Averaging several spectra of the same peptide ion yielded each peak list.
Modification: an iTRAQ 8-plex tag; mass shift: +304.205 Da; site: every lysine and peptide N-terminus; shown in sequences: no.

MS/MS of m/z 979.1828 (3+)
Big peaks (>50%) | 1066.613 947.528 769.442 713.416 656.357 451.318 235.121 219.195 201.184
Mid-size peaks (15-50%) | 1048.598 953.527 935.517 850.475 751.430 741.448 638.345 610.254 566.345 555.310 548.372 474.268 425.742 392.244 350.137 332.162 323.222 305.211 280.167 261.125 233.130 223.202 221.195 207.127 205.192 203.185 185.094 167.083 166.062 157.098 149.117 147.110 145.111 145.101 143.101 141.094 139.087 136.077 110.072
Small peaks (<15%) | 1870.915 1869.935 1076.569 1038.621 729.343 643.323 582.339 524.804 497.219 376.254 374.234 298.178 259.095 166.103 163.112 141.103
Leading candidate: SYTLPSLPYAYDALEPHFDK
ID confidence: very strong
Lower-ranked matches: nothing close
Chemical formula: C124[13C]14H203N29[15N]2O39; Share of listed intensity explained: 68%; Backbone bonds with an ion: 12 of 19; Organism: Escherichia coli; Order taken from the database: P5-S6, P8-L14
What each peak is: 947.53 is y5 | 769.44 is b4 | 451.32 is y1 | 1066.61 is b7 | 235.12 is int(PH) | 656.36 is b3 | 713.42 is y3 | 332.16 is int(PYA) | 261.13 is int(PY) | 233.13 is int(PY-CO) | 474.27 is y5(2+) | 110.07 is imm. H | 136.08 is imm. Y | 425.74 is y4(2+) | 610.25 is int(PYAYD) | 305.21 is whole tag | 953.53 is b6 | 392.24 is b1 | 566.35 is y2 | 935.52 is b6-H2O | 638.35 is b3-H2O | 1048.60 is b7-H2O | 751.43 is b4-H2O | 167.08 is int(PS-H2O) | 555.31 is b2 | 850.48 is y4 | 280.17 is int(LPS-H2O) | 350.14 is int(AYD) | 207.13 is int(PH-CO) | 157.10 is int(PS-CO) | 185.09 is int(PS) | 741.45 is a4 | 1038.62 is a7 | 1076.57 is y6 | 1870.92 is y13 iso1 | 298.18 is int(LPS) | 497.22 is int(PHFD) | 1869.94 is y13

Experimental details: In terms of species, the sample is from Escherichia coli. The spectra were recorded with HCD fragmentation.